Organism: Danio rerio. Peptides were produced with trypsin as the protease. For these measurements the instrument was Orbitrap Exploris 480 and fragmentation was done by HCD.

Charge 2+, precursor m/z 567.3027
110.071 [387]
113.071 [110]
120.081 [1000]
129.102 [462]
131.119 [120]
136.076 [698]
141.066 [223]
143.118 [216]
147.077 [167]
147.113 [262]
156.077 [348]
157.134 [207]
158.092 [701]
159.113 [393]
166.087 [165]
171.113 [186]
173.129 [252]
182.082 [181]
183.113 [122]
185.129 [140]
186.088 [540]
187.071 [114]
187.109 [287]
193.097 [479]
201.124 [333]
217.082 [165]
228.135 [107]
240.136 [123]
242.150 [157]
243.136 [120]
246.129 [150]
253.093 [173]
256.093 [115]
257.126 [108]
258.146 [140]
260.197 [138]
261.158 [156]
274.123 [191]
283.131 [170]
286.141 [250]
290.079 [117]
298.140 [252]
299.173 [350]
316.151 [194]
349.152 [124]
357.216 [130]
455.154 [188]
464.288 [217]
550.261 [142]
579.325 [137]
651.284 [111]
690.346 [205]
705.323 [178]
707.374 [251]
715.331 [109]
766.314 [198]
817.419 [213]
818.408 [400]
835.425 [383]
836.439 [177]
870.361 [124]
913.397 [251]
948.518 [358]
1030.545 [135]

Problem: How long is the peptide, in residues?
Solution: Residue count: 10.

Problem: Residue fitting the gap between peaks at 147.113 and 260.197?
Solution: Gap: 113.084 | Match: leucine or isoleucine (L/I) | Residue mass: 113.084

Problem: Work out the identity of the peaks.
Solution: imm(F) = 120.081, y1-H2O = 129.102, y1 = 147.113, a2 = 158.092, b2 = 186.088, y2 = 260.197, b3 = 299.173, y4 = 464.288, y6-NH3 = 690.346, y6 = 707.374, y7-H2O = 817.419, y7-NH3 = 818.408, y7 = 835.425, y8 = 948.518

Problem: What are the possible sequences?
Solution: NALQQDGFIK
Match probability: 99%

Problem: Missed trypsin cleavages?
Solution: No.

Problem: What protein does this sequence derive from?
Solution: Uncharacterized protein LOC405880 (tm6sf2a, A0A8N1TQE5), residues 80 to 89.

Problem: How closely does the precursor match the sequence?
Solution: The deviation from the calculated m/z of 567.3011 is +2.8 ppm.